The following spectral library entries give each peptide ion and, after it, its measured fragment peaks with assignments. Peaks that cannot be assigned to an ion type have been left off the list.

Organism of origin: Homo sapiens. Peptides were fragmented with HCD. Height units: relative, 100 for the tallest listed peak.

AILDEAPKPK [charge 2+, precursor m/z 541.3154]
<peaks>
(129.102,12) "y1-H2O"
(147.112,2) "y1"
(157.133,85) "a2"
(185.128,53) "b2"
(201.123,6) "LD-CO internal"
(226.155,41) "y2-H2O"
(229.118,13) "LD internal"
(244.165,25) "y2"
(245.076,2) "DE internal"
(297.191,5) "APK internal"
(298.211,6) "b3"
(316.113,5) "DEA internal"
(326.194,2) "y6-H2O++"
(358.159,6) "LDE internal"
(372.260,4) "y3"
(392.711,2) "y7++"
(413.238,2) "b4"
(429.195,8) "LDEA internal"
(440.248,2) "y8-H2O++"
(449.255,23) "y8++"
(469.313,34) "y4"
(505.798,2) "y9++"
(651.381,7) "y6-H2O"
(669.393,30) "y6"
(784.418,70) "y7"
(897.501,100) "y8"
</peaks>
Certainty: very strong